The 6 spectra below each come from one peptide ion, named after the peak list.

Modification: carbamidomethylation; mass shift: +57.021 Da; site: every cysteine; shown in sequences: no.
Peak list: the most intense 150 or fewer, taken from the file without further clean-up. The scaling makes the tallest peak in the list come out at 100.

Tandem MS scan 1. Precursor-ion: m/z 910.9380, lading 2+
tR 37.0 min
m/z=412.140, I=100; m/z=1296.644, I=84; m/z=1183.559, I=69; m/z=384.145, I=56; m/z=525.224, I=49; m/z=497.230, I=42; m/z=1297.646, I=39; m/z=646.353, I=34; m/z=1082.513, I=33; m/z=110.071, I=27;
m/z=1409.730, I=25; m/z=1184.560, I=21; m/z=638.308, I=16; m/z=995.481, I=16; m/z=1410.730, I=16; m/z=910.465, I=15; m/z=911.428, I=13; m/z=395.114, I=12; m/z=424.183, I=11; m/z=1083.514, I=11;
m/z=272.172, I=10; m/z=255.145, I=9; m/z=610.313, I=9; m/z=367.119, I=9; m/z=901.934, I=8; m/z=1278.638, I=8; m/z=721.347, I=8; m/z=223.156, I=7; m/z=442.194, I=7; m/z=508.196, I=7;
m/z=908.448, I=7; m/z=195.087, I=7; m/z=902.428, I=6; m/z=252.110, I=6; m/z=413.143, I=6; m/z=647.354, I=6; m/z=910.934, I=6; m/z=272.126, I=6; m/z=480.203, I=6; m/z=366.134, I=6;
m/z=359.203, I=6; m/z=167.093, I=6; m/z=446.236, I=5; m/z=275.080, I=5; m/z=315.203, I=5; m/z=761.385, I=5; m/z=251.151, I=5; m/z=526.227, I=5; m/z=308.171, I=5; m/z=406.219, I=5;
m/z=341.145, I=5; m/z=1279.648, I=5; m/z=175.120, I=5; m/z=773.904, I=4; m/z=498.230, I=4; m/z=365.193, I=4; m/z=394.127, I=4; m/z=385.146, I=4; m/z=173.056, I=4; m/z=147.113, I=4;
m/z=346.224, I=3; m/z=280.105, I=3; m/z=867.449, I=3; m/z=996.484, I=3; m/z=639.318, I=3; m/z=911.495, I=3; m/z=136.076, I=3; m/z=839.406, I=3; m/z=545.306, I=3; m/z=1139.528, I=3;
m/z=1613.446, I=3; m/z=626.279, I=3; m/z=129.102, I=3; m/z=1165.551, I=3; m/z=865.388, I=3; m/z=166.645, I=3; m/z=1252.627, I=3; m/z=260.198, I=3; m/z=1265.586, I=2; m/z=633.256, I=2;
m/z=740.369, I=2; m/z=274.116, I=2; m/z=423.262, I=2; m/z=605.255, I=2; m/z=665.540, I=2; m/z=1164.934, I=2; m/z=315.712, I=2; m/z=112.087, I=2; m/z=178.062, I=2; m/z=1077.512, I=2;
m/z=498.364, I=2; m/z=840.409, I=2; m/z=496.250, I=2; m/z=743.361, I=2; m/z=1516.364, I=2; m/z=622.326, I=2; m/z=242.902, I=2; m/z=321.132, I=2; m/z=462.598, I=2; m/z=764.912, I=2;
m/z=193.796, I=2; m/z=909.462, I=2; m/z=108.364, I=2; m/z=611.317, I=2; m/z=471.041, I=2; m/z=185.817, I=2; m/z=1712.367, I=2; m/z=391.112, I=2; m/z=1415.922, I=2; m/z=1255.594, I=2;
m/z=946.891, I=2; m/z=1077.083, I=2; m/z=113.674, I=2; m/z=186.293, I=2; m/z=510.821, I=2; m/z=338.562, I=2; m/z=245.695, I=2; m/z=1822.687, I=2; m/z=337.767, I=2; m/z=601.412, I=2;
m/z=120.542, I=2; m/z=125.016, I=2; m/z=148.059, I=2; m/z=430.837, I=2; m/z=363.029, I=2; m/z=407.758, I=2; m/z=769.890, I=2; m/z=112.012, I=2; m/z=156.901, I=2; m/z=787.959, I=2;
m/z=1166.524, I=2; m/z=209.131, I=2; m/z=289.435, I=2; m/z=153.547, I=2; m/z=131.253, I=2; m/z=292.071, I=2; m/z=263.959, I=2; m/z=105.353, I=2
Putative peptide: CGGHILTSSFDTVSSPR
Confidence: 99%
Source protein: Cubilin (CUBN, O60494)
Assigned peaks:
ion	m/z
H immonium	110.07
R-NH3 immonium	112.09
int GH-CO	167.09
y1	175.12
int GH	195.09
int HI-CO	223.16
int HI	251.15
int GGH	252.11
y2-NH3	255.15
int SSP	272.13
y2	272.17
b3	275.08
int GHI	308.17
y3	359.20
int GGHI	365.19
a4	384.15
a4 isotope	385.15
b4-H2O	394.13
b4	412.14
b4 isotope	413.14
y4	446.24
a5	497.23
a5 isotope	498.23
b5	525.22
b5 isotope	526.23
y5	545.31
a6	610.31
a6 isotope	611.32
b6	638.31
y6	646.35
y6 isotope	647.35
b7-H2O	721.35
y7	761.39
y14 2+	773.90
parent-H2O 2+	901.93
parent-H2O 2+ isotope	902.43
y8	908.45
parent 2+	910.93
parent 2+ isotope	911.43
y9	995.48
y9 isotope	996.48
y10	1082.51
y10 isotope	1083.51
y11-H2O	1165.55
y11-NH3	1166.52
y11	1183.56
y11 isotope	1184.56
y12-H2O	1278.64
y12-H2O isotope	1279.65
y12	1296.64
y12 isotope	1297.65
y13	1409.73
y13 isotope	1410.73

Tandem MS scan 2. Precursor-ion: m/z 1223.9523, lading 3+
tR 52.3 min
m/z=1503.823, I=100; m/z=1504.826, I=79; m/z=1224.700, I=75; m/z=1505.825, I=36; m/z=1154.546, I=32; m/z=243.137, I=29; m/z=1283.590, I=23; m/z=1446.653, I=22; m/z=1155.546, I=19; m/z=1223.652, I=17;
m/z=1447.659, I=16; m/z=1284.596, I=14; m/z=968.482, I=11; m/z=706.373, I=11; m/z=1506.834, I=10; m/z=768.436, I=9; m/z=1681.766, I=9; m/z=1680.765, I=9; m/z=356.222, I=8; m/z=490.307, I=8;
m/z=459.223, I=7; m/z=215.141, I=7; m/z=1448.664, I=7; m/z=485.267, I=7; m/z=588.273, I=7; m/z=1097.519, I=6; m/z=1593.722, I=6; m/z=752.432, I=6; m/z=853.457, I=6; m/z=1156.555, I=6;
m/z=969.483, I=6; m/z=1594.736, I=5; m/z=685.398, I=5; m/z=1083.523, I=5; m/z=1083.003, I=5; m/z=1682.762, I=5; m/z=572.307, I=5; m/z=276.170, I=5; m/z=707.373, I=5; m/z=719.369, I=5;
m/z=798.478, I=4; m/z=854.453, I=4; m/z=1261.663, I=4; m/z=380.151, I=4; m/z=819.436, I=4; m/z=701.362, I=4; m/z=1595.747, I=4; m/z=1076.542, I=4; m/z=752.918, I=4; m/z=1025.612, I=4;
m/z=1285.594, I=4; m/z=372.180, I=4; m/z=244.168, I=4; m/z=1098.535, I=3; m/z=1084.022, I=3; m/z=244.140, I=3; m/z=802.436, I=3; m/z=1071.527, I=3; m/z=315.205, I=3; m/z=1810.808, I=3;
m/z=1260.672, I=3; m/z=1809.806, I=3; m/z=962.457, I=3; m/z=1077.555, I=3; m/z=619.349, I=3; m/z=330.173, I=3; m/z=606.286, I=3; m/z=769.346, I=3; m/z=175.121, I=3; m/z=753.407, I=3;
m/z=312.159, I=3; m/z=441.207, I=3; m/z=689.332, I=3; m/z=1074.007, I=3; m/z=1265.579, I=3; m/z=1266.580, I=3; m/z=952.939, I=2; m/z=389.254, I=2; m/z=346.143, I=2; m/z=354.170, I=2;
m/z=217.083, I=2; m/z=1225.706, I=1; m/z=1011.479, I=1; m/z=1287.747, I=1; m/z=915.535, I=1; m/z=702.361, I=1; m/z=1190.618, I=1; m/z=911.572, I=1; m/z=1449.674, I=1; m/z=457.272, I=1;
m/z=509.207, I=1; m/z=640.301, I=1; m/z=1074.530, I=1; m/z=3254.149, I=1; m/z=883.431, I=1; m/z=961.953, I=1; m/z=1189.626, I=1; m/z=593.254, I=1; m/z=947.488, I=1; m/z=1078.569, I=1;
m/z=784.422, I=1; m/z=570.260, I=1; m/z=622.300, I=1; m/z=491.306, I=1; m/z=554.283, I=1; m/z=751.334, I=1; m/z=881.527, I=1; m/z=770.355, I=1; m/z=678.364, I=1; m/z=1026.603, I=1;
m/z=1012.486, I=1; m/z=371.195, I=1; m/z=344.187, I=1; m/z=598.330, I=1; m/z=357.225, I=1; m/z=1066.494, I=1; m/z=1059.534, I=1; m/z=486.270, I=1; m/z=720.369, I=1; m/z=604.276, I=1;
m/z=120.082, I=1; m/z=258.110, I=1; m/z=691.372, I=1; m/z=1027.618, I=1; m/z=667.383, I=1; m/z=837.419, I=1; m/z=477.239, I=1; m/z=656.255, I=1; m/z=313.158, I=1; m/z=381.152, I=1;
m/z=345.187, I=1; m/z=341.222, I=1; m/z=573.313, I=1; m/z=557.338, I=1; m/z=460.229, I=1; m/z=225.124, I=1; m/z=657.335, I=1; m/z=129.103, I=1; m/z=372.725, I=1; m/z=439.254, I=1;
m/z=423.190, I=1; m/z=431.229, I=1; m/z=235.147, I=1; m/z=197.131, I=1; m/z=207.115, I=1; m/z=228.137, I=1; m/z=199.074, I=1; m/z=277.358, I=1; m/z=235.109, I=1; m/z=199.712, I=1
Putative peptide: [+43.0058]-KAKRALSSQHQARIEIESFYEGEDFSETLTR
Confidence: 98%
Source protein: Endoplasmic reticulum chaperone BiP (HSPA5, P11021)
Assigned peaks:
ion	m/z
F immonium	120.08
y1	175.12
y2	276.17
int ETL	344.19
int EIE-H2O	354.17
int IEI	356.22
int IEI isotope	357.23
int EIE	372.18
y3	389.25
int IESF	477.24
int IEIE	485.27
int IEIE isotope	486.27
y4	490.31
y4 isotope	491.31
y5	619.35
y6	706.37
y6 isotope	707.37
y7	853.46
y7 isotope	854.45
y16-H2O 2+	952.94
y16 2+	961.95
y8	968.48
y8 isotope	969.48
y18-H2O 2+	1074.01
y18 2+	1083.00
y9	1097.52
y10	1154.55
y10 isotope	1155.55
y10 2nd isotope	1156.56
y11-H2O	1265.58
y11-H2O isotope	1266.58
y11	1283.59
y11 isotope	1284.60
y11 2nd isotope	1285.59
y12	1446.65
y12 isotope	1447.66
y12 2nd isotope	1448.66
y12 3rd isotope	1449.67
y13	1593.72
y13 isotope	1594.74
y13 2nd isotope	1595.75
y14	1680.77
y14 isotope	1681.77
y14 2nd isotope	1682.76
y15	1809.81
y15 isotope	1810.81

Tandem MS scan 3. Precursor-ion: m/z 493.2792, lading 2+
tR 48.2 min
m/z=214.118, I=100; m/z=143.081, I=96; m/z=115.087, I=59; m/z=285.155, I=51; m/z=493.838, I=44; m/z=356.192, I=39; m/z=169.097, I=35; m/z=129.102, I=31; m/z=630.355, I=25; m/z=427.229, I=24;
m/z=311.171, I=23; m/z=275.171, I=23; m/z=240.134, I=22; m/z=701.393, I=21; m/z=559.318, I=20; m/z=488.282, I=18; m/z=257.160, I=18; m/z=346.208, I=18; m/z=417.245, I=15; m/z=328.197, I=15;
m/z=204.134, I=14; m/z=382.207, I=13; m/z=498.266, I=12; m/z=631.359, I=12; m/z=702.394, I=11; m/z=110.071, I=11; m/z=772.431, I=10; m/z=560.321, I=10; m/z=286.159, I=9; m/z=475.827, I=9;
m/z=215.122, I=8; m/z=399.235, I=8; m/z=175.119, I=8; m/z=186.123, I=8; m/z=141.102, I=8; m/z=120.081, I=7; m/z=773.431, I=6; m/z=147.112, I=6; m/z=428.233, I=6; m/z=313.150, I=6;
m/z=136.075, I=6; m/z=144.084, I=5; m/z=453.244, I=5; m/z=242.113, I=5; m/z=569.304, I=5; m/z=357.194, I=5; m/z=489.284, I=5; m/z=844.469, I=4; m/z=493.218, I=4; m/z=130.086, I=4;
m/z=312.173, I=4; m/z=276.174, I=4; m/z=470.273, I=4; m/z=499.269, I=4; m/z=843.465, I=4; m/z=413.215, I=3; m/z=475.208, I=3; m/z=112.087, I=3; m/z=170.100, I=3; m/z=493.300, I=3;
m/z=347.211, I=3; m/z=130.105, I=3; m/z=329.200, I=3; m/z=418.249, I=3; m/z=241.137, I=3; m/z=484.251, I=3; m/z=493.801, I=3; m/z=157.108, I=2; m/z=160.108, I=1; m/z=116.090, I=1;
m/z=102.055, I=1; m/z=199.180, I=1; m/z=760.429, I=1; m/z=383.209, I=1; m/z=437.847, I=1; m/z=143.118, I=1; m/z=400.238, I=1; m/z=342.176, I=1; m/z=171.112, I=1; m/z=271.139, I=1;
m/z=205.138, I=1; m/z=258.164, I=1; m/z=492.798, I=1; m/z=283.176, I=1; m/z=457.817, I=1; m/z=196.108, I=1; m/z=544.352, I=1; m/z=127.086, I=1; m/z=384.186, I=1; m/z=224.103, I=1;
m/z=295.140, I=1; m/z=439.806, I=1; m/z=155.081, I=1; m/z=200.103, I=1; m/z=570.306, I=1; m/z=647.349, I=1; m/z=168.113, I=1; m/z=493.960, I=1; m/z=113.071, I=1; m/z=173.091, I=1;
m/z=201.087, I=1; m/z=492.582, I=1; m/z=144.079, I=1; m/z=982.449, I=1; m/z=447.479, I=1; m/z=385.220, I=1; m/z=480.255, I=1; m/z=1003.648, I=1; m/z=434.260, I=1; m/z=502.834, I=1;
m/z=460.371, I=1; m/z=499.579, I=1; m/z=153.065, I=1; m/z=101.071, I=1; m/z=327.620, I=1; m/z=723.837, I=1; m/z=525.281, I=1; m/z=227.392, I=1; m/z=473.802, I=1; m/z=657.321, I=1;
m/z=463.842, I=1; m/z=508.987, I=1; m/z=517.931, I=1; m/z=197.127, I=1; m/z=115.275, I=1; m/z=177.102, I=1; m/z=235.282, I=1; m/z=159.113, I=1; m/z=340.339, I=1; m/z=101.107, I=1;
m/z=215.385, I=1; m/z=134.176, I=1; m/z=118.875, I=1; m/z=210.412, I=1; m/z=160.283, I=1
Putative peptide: AAAAAAAAAAQK
Confidence: 99%
Assigned peaks:
ion	m/z
Q immonium	101.07
K immonium	101.11
a2	115.09
a2 isotope	116.09
y1-H2O	129.10
y1-NH3	130.09
y1-H2O isotope	130.11
b2	143.08
b2 isotope	144.08
y1	147.11
a3	186.12
b3-H2O	196.11
int AQ	200.10
b3	214.12
b3 isotope	215.12
y2-H2O	257.16
y2-H2O isotope	258.16
int AAQ	271.14
y2	275.17
y2 isotope	276.17
b4	285.16
b4 isotope	286.16
y3-H2O	328.20
y3-H2O isotope	329.20
int AAAQ	342.18
y3	346.21
y3 isotope	347.21
b5	356.19
b5 isotope	357.19
y4-H2O	399.24
y4-H2O isotope	400.24
y4	417.25
y4 isotope	418.25
b6	427.23
b6 isotope	428.23
a7	470.27
b7-H2O	480.26
y5	488.28
y5 isotope	489.28
b7	498.27
b7 isotope	499.27
y6	559.32
y6 isotope	560.32
b8	569.30
b8 isotope	570.31
y7	630.36
y7 isotope	631.36
y8	701.39
y8 isotope	702.39
y9	772.43
y9 isotope	773.43
y10	843.47

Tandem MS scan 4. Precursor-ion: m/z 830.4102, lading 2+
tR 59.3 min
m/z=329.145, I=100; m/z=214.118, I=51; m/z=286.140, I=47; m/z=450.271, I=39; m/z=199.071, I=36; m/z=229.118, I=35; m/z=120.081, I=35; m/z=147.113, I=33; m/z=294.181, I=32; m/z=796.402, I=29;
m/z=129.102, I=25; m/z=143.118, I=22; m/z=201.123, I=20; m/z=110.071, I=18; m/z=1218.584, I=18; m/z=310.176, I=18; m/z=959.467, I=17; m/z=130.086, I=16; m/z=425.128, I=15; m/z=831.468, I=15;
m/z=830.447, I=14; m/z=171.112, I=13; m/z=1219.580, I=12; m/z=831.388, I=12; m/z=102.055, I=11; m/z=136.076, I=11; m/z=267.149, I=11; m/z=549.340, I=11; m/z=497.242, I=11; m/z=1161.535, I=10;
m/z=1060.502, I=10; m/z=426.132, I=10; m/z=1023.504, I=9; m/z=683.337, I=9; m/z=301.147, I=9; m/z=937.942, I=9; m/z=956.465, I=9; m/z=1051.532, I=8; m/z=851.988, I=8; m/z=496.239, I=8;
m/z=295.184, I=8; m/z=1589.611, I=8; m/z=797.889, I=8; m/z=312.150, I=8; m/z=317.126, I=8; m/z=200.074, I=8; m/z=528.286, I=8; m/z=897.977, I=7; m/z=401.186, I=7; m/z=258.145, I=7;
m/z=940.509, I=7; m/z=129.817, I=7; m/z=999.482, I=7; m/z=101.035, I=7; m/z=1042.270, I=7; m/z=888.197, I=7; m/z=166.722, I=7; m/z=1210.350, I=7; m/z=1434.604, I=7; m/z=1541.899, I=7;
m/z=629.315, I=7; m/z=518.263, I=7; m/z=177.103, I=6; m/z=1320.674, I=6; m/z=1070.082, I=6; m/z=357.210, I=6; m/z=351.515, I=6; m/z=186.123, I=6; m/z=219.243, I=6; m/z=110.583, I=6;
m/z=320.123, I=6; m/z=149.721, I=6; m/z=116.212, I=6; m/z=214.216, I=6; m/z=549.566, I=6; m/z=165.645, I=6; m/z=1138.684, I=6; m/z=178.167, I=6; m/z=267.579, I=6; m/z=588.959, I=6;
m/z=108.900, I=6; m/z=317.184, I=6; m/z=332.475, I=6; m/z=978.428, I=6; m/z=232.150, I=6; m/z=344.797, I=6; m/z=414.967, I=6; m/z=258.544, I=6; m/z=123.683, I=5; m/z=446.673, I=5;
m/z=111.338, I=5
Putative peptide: [+43.0058]-GIDLGTTYSCVGVFK
Confidence: 99%
Source protein: Endoplasmic reticulum chaperone BiP (HSPA5, P11021)
Assigned peaks:
ion	m/z
b1	101.04
F immonium	120.08
y1-H2O	129.10
y1-NH3	130.09
Y immonium	136.08
int LG-CO	143.12
y1	147.11
int LG	171.11
a2	186.12
int ID-CO	201.12
b2	214.12
int ID	229.12
int DLG	286.14
y2	294.18
y2 isotope	295.18
a3	301.15
int CVG	317.13
b3	329.15
y4	450.27
y5	549.34
b7-H2O	683.34
y7	796.40
y8	959.47
y11	1218.58
y11 isotope	1219.58

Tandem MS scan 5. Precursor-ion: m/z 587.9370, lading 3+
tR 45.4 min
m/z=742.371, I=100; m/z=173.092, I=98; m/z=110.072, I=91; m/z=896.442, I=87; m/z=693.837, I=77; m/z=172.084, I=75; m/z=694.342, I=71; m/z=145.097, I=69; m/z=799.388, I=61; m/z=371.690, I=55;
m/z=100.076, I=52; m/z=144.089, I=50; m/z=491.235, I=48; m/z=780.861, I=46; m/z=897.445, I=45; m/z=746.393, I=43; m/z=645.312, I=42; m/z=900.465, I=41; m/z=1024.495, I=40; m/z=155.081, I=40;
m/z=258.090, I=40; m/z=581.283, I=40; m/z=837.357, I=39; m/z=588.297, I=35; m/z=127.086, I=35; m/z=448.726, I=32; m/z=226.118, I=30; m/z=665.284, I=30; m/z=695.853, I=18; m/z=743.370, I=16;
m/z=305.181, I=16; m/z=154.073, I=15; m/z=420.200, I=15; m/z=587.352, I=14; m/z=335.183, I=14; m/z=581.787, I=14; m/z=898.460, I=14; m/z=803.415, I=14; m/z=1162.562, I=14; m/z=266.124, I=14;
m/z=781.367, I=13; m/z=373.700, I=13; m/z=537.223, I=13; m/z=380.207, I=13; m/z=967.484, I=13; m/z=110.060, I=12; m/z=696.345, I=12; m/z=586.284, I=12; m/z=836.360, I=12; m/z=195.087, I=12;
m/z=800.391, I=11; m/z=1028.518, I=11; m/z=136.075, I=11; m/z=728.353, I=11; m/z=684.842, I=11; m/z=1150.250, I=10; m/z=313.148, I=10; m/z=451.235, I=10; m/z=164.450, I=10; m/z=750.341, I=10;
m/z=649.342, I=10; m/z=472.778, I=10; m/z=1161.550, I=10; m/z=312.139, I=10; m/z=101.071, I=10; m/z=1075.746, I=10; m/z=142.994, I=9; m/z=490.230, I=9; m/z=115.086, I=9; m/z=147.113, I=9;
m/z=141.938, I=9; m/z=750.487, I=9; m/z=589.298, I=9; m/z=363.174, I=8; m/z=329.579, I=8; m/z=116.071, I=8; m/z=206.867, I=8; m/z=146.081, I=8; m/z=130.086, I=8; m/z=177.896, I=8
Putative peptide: [+43.0058]-TCAPQHGAPGPGPADASK
Confidence: 99%
Source protein: Filamin-A (FLNA, P21333)
Assigned peaks:
ion	m/z
Q immonium	101.07
H immonium	110.07
int PG-CO	127.09
y1-NH3	130.09
y3-H2O 2+	144.09
y1	147.11
int PG	155.08
int HG	195.09
int PQ	226.12
int QH	266.12
y3	305.18
y8-NH3 2+	363.17
y8 2+	371.69
y4	420.20
y10 2+	448.73
y5	491.24
y13 2+	581.28
y13 2+ isotope	581.79
y7	645.31
y15-H2O 2+	684.84
y15 2+	693.84
y15 2+ isotope	694.34
y8	742.37
y8 isotope	743.37
y9	799.39
y9 isotope	800.39
y10	896.44
y10 isotope	897.45
y11	967.48
y12	1024.50
y13	1161.55
y13 isotope	1162.56

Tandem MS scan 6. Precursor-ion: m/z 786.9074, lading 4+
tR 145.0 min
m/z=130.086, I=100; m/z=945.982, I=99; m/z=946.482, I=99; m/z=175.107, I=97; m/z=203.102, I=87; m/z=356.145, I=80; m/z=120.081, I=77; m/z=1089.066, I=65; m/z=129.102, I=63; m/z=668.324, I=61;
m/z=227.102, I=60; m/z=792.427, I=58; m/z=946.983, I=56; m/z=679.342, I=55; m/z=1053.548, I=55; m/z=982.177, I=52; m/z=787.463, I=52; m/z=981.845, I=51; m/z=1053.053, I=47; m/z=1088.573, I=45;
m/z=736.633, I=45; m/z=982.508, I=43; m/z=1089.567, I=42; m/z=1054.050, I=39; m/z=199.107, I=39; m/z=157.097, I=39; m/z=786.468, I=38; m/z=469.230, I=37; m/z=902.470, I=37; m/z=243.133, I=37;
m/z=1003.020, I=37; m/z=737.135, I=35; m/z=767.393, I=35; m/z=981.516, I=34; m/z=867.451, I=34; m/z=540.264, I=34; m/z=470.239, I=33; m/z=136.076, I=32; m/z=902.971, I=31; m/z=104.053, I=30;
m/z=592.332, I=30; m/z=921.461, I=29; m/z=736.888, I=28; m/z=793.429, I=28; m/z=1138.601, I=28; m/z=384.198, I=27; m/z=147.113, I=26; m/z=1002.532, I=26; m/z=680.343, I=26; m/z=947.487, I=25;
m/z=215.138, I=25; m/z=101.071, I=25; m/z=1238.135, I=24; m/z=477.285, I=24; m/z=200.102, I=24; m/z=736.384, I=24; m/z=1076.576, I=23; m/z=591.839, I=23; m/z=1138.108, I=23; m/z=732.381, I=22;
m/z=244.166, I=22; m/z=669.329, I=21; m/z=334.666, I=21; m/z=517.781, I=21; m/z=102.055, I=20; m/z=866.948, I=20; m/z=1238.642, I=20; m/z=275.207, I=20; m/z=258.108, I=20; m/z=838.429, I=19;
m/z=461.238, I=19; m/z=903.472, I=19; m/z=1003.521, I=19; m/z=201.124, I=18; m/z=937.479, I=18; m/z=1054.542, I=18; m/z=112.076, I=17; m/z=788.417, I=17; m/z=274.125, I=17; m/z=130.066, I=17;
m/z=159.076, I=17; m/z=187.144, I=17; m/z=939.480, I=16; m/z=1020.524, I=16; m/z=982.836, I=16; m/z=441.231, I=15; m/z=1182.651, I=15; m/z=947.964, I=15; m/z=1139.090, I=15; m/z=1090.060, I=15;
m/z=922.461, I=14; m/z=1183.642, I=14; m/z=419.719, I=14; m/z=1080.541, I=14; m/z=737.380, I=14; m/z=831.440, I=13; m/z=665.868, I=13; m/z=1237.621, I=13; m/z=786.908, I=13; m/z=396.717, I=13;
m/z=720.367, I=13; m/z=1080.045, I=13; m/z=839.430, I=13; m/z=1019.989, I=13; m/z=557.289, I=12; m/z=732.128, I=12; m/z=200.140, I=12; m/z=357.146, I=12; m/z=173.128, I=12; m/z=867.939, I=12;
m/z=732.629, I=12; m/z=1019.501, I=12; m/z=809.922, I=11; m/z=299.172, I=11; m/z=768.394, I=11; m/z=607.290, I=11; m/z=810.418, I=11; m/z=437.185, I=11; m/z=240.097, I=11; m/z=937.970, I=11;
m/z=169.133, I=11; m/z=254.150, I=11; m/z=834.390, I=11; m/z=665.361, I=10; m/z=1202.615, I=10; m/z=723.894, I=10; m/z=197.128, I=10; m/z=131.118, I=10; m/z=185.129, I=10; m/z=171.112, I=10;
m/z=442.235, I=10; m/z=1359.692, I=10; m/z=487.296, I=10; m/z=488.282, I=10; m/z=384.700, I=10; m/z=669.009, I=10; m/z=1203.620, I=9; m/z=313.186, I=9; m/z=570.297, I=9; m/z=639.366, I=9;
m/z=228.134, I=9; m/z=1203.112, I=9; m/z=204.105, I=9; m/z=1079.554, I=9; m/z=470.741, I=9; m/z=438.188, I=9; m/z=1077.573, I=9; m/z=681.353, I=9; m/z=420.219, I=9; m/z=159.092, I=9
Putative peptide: TTPEEIAQVATISANGDKEIGNIISDAMKK
Confidence: 99%
Source protein: 60 kDa heat shock protein, mitochondrial (HSPD1, P10809)
Assigned peaks:
ion	m/z
Q immonium	101.07
E immonium	102.06
M immonium	104.05
y1-H2O	129.10
y1-NH3	130.09
y1	147.11
a2	175.11
b2	203.10
b2 isotope	204.11
y2	275.21
int AQV	299.17
int IAQ	313.19
int PEE	356.15
int PEE isotope	357.15
y7 2+	396.72
int PEEI	469.23
y4	477.29
int PEEIA	540.26
int PEEIAQ	668.32
int PEEIAQ isotope	669.33
y6	679.34
y6 isotope	680.34
y13 2+	723.89
y28 4+	736.38
y28 4+ isotope	736.63
y28 4+ 2nd isotope	736.89
y28 4+ 3rd isotope	737.14
parent 4+	786.91
y7	792.43
y7 isotope	793.43
y15 2+	809.92
y15 2+ isotope	810.42
y16 2+	866.95
y16 2+ isotope	867.45
y17 2+	902.47
y17 2+ isotope	902.97
y17 2+ 2nd isotope	903.47
y18-NH3 2+	937.48
y18 2+	945.98
y18 2+ isotope	946.48
y18 2+ 2nd isotope	946.98
y18 2+ 3rd isotope	947.49
y28 3+	981.52
y28 3+ isotope	981.85
y28 3+ 2nd isotope	982.18
y28 3+ 3rd isotope	982.51
y19 2+	1002.53
y20 2+	1053.05
y20 2+ isotope	1053.55
y20 2+ 2nd isotope	1054.05
y10	1076.58
y10 isotope	1077.57
y21-H2O 2+	1079.55
y21 2+	1088.57
y21 2+ isotope	1089.07
y21 2+ 2nd isotope	1089.57
y21 2+ 3rd isotope	1090.06
y22 2+	1138.11
y22 2+ isotope	1138.60
b12-NH3	1237.62

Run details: The sample under study is from Homo sapiens. Fragmentation was carried out by HCD.